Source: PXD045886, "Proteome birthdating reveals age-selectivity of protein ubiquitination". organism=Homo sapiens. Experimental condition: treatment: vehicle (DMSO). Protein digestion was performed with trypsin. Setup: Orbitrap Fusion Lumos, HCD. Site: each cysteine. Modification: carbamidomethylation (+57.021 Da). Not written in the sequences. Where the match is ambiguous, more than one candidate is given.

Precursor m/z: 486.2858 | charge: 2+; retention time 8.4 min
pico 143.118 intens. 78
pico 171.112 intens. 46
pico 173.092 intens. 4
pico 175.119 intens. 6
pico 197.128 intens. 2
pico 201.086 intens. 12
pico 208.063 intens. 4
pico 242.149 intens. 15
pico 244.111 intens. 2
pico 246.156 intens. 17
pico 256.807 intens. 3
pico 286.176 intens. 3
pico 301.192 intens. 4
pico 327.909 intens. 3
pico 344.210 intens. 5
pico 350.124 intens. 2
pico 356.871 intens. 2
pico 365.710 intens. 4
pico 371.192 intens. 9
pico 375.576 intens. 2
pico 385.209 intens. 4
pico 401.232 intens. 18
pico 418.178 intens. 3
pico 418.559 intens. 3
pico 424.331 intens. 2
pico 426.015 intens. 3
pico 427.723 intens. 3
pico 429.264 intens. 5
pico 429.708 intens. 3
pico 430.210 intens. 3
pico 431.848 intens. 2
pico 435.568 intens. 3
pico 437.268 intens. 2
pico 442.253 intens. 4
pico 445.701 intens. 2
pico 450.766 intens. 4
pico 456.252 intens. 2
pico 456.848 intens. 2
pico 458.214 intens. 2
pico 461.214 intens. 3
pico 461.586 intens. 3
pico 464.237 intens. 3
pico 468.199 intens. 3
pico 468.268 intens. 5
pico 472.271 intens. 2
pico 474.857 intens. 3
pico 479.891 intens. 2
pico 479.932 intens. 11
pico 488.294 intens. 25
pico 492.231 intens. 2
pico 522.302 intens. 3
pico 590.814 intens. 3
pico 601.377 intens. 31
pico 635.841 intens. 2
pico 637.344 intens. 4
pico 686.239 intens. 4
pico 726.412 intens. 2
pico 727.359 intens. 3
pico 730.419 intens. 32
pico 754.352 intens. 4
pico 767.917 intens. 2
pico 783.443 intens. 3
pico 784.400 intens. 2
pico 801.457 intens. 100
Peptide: AVAELK[GG]AR - 99%
PTMs: a diglycine remnant of ubiquitin on K6; Precursor error: +1.1 ppm; Bond coverage: 7 of 7; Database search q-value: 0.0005; Order not fixed by the main ion series: none
Peak identities:
| m/z | ion |
|---|---|
| 801.457 | y6 |
| 143.118 | a2 |
| 171.112 | b2 |
| 730.419 | y5 |
| 601.377 | y4 |
| 488.294 | y3 |
| 401.232 | y6^2 |
| 246.156 | y2 |
| 242.149 | b3 |
| 201.086 | internal AE |
| 371.192 | b4 |
| 175.119 | y1 |
| 442.253 | y7-NH3^2 |
| 450.766 | y7^2 |
| 173.092 | internal AE-CO |
| 301.192 | y4^2 |
| 365.710 | y5^2 |
| 783.443 | y6-H2O |
| 726.412 | b6 |